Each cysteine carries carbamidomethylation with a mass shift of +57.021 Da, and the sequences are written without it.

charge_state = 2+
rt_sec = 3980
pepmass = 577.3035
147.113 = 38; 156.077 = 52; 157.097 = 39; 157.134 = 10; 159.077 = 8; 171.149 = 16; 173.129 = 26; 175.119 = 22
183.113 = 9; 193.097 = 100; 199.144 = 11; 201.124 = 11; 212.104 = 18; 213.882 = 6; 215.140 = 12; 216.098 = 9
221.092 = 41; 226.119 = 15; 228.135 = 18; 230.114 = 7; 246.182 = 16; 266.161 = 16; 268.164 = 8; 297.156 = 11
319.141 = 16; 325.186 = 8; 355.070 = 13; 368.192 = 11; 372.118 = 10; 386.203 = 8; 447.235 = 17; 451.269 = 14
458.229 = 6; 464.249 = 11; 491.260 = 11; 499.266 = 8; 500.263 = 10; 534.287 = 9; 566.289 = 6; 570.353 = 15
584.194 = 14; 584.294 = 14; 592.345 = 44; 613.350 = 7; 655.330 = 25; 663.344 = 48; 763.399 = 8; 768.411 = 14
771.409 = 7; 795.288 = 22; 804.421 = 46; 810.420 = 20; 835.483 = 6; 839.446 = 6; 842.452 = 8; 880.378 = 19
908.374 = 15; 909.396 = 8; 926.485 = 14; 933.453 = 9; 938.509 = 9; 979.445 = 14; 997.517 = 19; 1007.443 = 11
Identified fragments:
- y1, 175.119
- y3, 451.269
- y4, 566.289
- y5, 663.344
- y6, 810.420
- y7, 938.509
- b2, 216.098
- b4, 491.260
Proposed sequence: TNKFPDLYR
Probability correct: 90%
Modifications: none
Error: -0.3 ppm
Backbone bonds with an ion: 6 of 8
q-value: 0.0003
Measured neutral mass: 1152.592 Da

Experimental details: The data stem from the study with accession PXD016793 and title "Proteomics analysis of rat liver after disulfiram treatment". In terms of species, the sample is from Rattus norvegicus. The digest was prepared with trypsin. Instrument and fragmentation method: Q Exactive, HCD.